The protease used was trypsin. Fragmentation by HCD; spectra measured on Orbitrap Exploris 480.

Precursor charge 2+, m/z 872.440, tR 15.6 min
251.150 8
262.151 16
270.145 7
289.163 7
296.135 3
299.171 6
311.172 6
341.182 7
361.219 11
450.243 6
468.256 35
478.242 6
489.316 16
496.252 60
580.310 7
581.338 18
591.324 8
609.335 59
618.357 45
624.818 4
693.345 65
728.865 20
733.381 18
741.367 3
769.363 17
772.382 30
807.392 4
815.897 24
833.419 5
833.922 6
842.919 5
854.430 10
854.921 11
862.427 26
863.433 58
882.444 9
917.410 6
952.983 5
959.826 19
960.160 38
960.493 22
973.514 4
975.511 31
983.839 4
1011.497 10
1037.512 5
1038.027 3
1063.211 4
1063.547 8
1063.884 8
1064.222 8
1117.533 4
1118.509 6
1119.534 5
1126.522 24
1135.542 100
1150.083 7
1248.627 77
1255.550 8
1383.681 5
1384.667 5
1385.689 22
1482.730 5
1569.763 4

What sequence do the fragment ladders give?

A precursor at m/z 872.440 with charge 2+ means a neutral mass of 1742.865 Da.

y series, C-terminal residue first, counted from water plus a proton (19.018):
y2 262.151: +243.133 = tentatively D + K, or R + S, order unknown
y3 361.219: +99.068 = V
y4 489.316: +128.097 = K
y5 618.357: +129.041 = E
y6 733.381: +115.024 = D
y7 862.427: +129.046 = E
y8 975.511: +113.084 = L/I
y9 1135.542: +160.031 = C(+57.02)
y10 1248.627: +113.085 = L/I
y11 1385.689: +137.062 = H
Going from the last y ion to the whole peptide (MH+): 358.18 = a gap, left open

The b-ion series, read from the N-terminus, with a start of 1.007 (one proton):
b 496.252: +495.245 = a gap, left open
b 609.335: +113.083 = L/I
b 769.363: +160.028 = C(+57.02)
b 882.444: +113.081 = L/I
b 1011.497: +129.053 = E
b 1126.522: +115.025 = D
b 1482.730: +356.208 = a gap, left open
b 1569.763: +87.033 = S
Whole peptide (MH+, less water) minus the last b ion: 156.10 = R

Result: {358.18}HLC[Carbamidomethyl]LEDEKVSR, incomplete where a mass is shown. L is written for L/I.

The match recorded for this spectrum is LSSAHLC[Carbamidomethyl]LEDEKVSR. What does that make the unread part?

The gap of 358.18 is LSSA, calculated 358.185.
Peptide mass: 1742.862 Da (calculated).

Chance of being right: 0.99
Peak assignments: 251.150: int HL | 262.151: y2 | 270.145: b3-H2O | 296.135: int SAH | 341.182: b4-H2O | 361.219: y3 | 468.256: a5 | 478.242: b5-H2O | 489.316: y4 | 496.252: b5 | 581.338: a6 | 591.324: b6-H2O | 609.335: b6 | 618.357: y5 | 624.818: y10^2 | 693.345: y11^2 | 728.865: y12^2 | 733.381: y6 | 741.367: a7 | 769.363: b7 | 772.382: y13^2 | 807.392: y14-NH3^2 | 815.897: y14^2 | 862.427: y7 | 863.433: precursor-H2O^2 | 882.444: b8 | 975.511: y8 | 1011.497: b9 | 1117.533: y9-H2O | 1118.509: y9-NH3 | 1126.522: b10 | 1135.542: y9 | 1248.627: y10 | 1385.689: y11 | 1482.730: b13 | 1569.763: b14